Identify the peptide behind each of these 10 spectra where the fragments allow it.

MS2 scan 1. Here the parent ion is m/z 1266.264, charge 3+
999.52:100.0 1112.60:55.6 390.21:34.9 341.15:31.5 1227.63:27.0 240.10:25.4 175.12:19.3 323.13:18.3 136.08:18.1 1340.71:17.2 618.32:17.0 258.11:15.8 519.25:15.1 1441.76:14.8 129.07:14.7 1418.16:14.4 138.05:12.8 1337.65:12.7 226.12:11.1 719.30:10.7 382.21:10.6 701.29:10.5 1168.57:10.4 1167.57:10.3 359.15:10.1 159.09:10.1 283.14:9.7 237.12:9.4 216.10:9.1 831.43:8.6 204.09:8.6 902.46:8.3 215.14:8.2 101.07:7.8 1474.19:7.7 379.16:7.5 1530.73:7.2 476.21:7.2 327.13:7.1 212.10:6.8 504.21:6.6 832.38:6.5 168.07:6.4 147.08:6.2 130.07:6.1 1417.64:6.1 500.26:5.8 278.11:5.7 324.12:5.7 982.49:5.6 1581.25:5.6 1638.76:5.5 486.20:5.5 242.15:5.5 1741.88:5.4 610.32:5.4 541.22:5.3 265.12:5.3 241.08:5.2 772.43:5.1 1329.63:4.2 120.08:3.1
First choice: EQTYNTLLC[+57.0215]PQDAELQENWTLDLPANVVEGSAR and a sodium ion in place of a proton (+21.982 Da), position not fixed by the fragments (prob. 90%)
Peak labels:
101.07  Q immonium
136.08  Y immonium
159.09  W immonium
175.12  y1
215.14  TL internal
216.10  NT internal
226.12  PQ internal
237.12  TY-CO internal
240.10  b2-H2O
241.08  b2-NH3
242.15  LQ internal
258.11  b2
265.12  TY internal
278.11  YN internal
283.14  PAN internal
341.15  b3-H2O
359.15  b3
379.16  TYN internal
382.21  PANV internal
390.21  y4
500.26  y10(2+)
504.21  b4-H2O
519.25  y5
541.22  PQDAE internal
610.32  PANVVE internal
618.32  y6
719.30  b6-H2O
831.43  y8
832.38  b7-H2O
902.46  y9
982.49  y10-NH3
999.52  y10
1112.60  y11
1167.57  y21(2+)
1227.63  y12
1337.65  y24(2+)
1340.71  y13
1441.76  y14
1474.19  y26(2+)
1530.73  y27(2+)
1581.25  y28(2+)
1741.88  y16

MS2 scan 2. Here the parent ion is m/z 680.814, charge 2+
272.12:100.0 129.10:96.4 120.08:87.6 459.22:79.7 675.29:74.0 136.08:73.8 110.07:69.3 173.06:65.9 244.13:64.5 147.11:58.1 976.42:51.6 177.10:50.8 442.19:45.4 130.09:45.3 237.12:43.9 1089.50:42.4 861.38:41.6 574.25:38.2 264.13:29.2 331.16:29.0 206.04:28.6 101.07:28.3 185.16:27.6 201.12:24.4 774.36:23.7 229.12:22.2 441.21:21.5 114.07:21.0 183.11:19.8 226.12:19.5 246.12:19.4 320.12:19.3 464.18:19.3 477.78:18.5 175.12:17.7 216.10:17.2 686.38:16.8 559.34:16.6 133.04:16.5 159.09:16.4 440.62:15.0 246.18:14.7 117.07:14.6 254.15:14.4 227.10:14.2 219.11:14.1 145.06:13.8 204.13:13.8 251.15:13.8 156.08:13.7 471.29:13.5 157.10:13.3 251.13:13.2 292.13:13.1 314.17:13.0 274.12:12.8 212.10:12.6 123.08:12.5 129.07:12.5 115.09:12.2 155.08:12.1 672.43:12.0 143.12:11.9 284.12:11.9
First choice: DGVLDSVTDQD[-18.0106]SK (prob. 70%); alternatively DGVLDSVTDQDS[-18.0106]K (prob. 15%)
Too few site-determining ions to place the modification firmly.
Peak labels, assuming the first:
101.07  Q immonium
129.10  y1-H2O
130.09  y1-NH3
145.06  a2
147.11  y1
157.10  GV internal
173.06  b2
183.11  VT-H2O internal
201.12  VT internal
229.12  LD internal
244.13  a3
272.12  b3
331.16  y3
441.21  y4-H2O
442.19  y4-NH3
459.22  y4
574.25  y5
675.29  y6
774.36  y7
861.38  y8
976.42  y9
1089.50  y10

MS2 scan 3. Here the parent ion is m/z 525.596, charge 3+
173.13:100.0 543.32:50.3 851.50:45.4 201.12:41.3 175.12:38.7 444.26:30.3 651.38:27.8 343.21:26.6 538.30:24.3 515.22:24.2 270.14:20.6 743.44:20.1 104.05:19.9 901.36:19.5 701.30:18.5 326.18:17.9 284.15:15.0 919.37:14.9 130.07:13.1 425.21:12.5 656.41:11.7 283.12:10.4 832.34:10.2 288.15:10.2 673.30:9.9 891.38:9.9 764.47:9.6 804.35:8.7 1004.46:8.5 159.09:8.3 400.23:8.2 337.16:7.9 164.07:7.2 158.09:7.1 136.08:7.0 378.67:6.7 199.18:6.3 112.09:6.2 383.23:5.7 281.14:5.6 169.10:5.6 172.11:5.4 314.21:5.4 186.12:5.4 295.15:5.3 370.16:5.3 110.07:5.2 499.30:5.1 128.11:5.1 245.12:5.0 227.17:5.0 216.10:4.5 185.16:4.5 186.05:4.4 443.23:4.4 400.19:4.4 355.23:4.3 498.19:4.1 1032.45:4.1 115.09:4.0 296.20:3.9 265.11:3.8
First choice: [+57.0215]-GERDWMSIVTPAR (prob. 65%); alternatively GE[+57.0215]RDWMSIVTPAR (prob. 5%)
Too few site-determining ions to place the modification firmly.
Peak labels, assuming the first:
104.05  M immonium
112.09  R-NH3 immonium
158.09  y1-NH3
159.09  W immonium
169.10  PA internal
172.11  y3(2+)
173.13  SI-CO internal
175.12  y1
201.12  SI internal
216.10  a2
270.14  TPA internal
296.20  IVT-H2O internal
314.21  IVT internal
326.18  y3-NH3
343.21  y3
400.19  b3
444.26  y4
498.19  b4-NH3
515.22  b4
543.32  y5
656.41  y6
673.30  a5
701.30  b5
743.44  y7
804.35  a6
832.34  b6
891.38  a7
901.36  b7-H2O
919.37  b7
1004.46  a8
1032.45  b8

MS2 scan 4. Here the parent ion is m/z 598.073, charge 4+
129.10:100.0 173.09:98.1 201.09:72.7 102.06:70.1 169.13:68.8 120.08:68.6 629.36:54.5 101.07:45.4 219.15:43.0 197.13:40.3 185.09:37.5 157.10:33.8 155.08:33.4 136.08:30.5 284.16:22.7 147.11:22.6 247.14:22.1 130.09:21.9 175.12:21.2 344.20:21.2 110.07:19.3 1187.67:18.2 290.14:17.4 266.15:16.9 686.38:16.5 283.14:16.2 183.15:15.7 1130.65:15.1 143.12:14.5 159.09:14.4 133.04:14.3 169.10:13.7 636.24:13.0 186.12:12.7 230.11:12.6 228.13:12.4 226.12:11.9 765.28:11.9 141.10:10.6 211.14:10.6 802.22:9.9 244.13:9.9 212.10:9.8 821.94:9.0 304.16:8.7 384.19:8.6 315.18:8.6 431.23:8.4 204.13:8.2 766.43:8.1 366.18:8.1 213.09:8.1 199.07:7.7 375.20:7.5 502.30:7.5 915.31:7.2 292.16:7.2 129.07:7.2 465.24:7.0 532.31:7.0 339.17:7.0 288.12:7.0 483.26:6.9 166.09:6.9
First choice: AESPVFVQTDKPIYK[+57.0215]PGQTVK (prob. 15%); alternatively AESPVFVQTDK[+57.0215]PIYKPGQTVK (prob. 15%); alternatively AESPVFVQTD[+57.0215]KPIYKPGQTVK (prob. 10%)
Too few site-determining ions to place the modification firmly.
Peak labels, assuming the first:
101.07  Q immonium
102.06  E immonium
120.08  F immonium
129.10  y1-H2O
130.09  y1-NH3
136.08  Y immonium
147.11  y1
173.09  a2
201.09  b2
266.15  SPV-H2O internal
283.14  PGQ internal
284.16  SPV internal
288.12  b3
315.18  y6(2+)
344.20  PVF internal
375.20  FVQ internal
384.19  PGQT internal
431.23  SPVF internal
483.26  PGQTV internal
502.30  KPIY internal
532.31  y5
629.36  y6
766.43  y13(2+)
821.94  y14-NH3(2+)
1187.67  y10

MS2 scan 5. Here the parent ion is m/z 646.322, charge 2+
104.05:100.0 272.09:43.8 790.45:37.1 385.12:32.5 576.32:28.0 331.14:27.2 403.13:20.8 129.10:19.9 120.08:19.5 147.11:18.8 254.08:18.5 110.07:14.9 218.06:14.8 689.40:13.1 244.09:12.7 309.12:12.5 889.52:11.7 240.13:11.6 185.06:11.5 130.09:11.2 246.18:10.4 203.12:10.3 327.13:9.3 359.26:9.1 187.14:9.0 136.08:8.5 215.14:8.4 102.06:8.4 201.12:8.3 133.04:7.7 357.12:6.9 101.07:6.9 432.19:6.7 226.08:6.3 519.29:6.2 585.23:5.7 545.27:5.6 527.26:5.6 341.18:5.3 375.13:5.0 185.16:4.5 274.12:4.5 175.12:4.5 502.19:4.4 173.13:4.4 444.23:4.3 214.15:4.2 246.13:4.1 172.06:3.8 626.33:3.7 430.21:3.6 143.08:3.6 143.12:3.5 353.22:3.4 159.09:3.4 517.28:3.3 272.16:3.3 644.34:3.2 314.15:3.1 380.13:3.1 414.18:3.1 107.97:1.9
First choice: SN[-17.0265]SMVTLGC[+57.0215]LVK (prob. 70%)
Peak labels:
104.05  M immonium
129.10  y1-H2O
130.09  y1-NH3
133.04  C(cam) immonium
147.11  y1
173.13  VT-CO internal
185.06  b2
187.14  TL-CO internal
201.12  VT internal
215.14  TL internal
218.06  GC[+57.0215] internal
244.09  a3
246.13  C[+57.0215]L-CO internal
246.18  y2
254.08  b3-H2O
272.09  b3
272.16  TLG internal
274.12  C[+57.0215]L internal
331.14  LGC[+57.0215] internal
359.26  y3
375.13  a4
385.12  b4-H2O
403.13  b4
430.21  GC[+57.0215]LV internal
432.19  TLGC[+57.0215] internal
444.23  LGC[+57.0215]L internal
502.19  b5
519.29  y4
576.32  y5
585.23  b6-H2O
689.40  y6
790.45  y7
889.52  y8

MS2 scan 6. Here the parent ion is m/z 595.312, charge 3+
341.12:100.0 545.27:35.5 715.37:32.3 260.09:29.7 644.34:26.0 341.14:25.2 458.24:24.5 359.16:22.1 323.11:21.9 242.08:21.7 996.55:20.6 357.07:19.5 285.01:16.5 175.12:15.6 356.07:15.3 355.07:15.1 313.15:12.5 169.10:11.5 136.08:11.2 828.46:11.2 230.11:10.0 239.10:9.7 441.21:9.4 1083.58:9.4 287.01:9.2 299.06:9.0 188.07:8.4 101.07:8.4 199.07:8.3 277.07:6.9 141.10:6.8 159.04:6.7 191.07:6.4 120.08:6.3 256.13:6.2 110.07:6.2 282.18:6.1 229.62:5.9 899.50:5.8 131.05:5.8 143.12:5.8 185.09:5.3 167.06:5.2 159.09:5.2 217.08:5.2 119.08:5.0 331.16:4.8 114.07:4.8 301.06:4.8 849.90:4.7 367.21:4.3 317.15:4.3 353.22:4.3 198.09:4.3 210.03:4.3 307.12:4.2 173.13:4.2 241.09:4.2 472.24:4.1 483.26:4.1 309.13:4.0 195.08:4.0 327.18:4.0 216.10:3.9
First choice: DIELTQSPALAVSPGER as its M+1 isotope (prob. 98%)
Theoretical neutral mass: 1781.9159 Da | Matched intensity: 32% | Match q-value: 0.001 | Stretches of unproven order: D1-Q6, P14-E16
Peak labels:
101.07  Q immonium
175.12  y1
229.62  y4(2+)
256.13  SPA internal
282.18  PAL internal
313.15  QSP internal
317.15  TQS internal
353.22  PALA internal
441.21  y4-NH3
458.24  y4
472.24  ELTQ internal
545.27  y5
644.34  y6
715.37  y7
828.46  y8
899.50  y9
996.55  y10
1083.58  y11

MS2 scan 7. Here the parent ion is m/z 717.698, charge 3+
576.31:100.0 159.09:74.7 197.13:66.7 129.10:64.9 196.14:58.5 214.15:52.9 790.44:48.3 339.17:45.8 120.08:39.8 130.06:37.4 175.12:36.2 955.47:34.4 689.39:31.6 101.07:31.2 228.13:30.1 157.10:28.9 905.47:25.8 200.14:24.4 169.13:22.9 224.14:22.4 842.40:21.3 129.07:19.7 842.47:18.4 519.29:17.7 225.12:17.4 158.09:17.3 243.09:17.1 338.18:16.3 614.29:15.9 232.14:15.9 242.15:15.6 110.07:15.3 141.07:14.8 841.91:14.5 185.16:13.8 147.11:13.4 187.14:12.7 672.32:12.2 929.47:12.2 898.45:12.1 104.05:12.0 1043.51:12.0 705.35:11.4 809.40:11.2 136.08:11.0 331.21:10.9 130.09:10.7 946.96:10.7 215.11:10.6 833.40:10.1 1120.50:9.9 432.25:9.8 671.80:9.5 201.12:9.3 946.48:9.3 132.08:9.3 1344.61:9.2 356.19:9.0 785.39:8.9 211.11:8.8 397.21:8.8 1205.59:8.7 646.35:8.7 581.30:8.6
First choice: QLNLNLLDNWDTLGSTVGR with a sodium ion in place of a proton (+21.982 Da); the site is not settled (prob. 90%)
Peak labels:
101.07  a1
129.10  VG-CO internal
157.10  VG internal
158.09  y1-NH3
159.09  W immonium
175.12  y1
200.14  LN-CO internal
201.12  TV internal
214.15  a2
215.11  y2-NH3
224.14  b2-H2O
225.12  b2-NH3
228.13  LN internal
232.14  y2
242.15  b2
331.21  y3
338.18  b3-H2O
339.17  b3-NH3
356.19  b3
432.25  y4
519.29  y5
576.31  y6
671.80  y12(2+)
689.39  y7
790.44  y8
833.40  y15-NH3(2+)
841.91  y15(2+)
842.40  y15(2+) 13C
898.45  y16(2+)
905.47  y9
929.47  b8-NH3
946.48  b8
946.96  y17-NH3(2+)
955.47  y17(2+)
1043.51  b9-NH3
1205.59  y11
1344.61  b11-NH3

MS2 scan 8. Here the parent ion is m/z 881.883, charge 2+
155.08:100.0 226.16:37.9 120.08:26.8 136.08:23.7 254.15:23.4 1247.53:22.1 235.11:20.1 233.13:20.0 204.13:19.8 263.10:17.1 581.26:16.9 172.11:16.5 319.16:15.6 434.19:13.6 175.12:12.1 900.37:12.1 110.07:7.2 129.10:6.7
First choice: DFPGVPYSGFDFN[+0.9840]DGK (prob. 90%)
Theoretical neutral mass: 1761.7522 Da | Matched intensity: 77% | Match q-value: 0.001 | Stretches of unproven order: D1-F2, P3-V5, P6-S8, G9-D11, G15-K16
Peak labels:
120.08  F immonium
129.10  y1-H2O
136.08  Y immonium
155.08  PG internal
204.13  y2
235.11  a2
254.15  PGV internal
263.10  b2
319.16  y3
434.19  y4
581.26  y5
900.37  y8
1247.53  y11

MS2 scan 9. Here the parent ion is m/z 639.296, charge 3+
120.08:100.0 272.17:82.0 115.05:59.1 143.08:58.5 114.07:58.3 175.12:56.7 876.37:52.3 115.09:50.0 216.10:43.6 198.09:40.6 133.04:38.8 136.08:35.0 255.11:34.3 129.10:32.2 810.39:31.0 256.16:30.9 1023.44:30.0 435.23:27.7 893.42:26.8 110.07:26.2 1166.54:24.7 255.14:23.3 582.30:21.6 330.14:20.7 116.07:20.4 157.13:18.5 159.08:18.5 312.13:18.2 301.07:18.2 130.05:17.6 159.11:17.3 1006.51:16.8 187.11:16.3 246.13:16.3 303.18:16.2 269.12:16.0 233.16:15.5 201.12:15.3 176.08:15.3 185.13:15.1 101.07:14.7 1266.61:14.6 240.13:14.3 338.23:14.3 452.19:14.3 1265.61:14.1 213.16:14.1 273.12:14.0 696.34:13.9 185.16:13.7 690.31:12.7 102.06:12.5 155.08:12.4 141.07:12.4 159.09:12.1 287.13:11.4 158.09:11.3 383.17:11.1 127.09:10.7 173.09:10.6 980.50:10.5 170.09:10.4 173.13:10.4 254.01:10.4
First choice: [+43.0058]-ATGGASVVC[+57.0215]LM[+15.9949]NNFYPR (prob. 90%)
Theoretical neutral mass: 1914.8717 Da | Matched intensity: 54% | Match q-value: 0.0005 | Stretches of unproven order: A5-M11
Peak labels:
115.05  b1
120.08  F immonium
133.04  C(cam) immonium
136.08  Y immonium
141.07  TG-H2O internal
158.09  y1-NH3
159.08  TG internal
159.11  SV-CO internal
175.12  y1
187.11  SV internal
198.09  b2-H2O
216.10  b2
255.11  b3-H2O
255.14  y2-NH3
272.17  y2
273.12  b3
287.13  TGGA internal
312.13  b4-H2O
330.14  b4
383.17  b5-H2O
435.23  y3
582.30  y4
696.34  y5
810.39  y6
893.42  y7-CH4SO
1006.51  y8-CH4SO
1166.54  y9-CH4SO
1265.61  y10-CH4SO
1266.61  y10-CH4SO 13C

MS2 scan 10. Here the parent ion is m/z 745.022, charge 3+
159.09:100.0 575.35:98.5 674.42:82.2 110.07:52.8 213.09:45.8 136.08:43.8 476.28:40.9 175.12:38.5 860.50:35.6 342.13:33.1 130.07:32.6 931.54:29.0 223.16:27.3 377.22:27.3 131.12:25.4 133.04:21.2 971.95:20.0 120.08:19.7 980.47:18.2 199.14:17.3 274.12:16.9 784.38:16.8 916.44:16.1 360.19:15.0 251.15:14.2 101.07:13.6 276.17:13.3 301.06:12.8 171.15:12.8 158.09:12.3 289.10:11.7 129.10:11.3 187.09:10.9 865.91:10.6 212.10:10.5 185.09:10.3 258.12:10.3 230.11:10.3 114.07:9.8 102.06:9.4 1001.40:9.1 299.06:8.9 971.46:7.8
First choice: IC[+57.0215]QTYPDEIC[+57.0215]AWVVVTTR plus a sodium ion in place of a proton (+21.982 Da), site not determined (prob. 90%)
Peak labels:
101.07  Q immonium
102.06  E immonium
133.04  C(cam) immonium
136.08  Y immonium
158.09  y1-NH3
159.09  W immonium
171.15  VV-CO internal
175.12  y1
199.14  VV internal
212.10  QT-H2O internal
230.11  QT internal
258.12  AW internal
274.12  b2
276.17  y2
289.10  C[+57.0215]Q internal
360.19  y3-NH3
377.22  y3
476.28  y4
575.35  y5
674.42  y6
784.38  y13(2+)
860.50  y7
865.91  y14(2+)
916.44  y15(2+)
931.54  y8
971.46  y16-H2O(2+)
971.95  y16-NH3(2+)
980.47  y16(2+)

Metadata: The sample was obtained from Rattus norvegicus. The study defines the protein composition of scent marks deposited by female rats and compares it with voided urine and clitoral gland extracts to identify the tissue origin of scent proteins. Samples come from Brown Norway and Wistar Han laboratory females and from wild-caught females, and were analysed by label-free quantitative proteomics. Digestion protease: trypsin.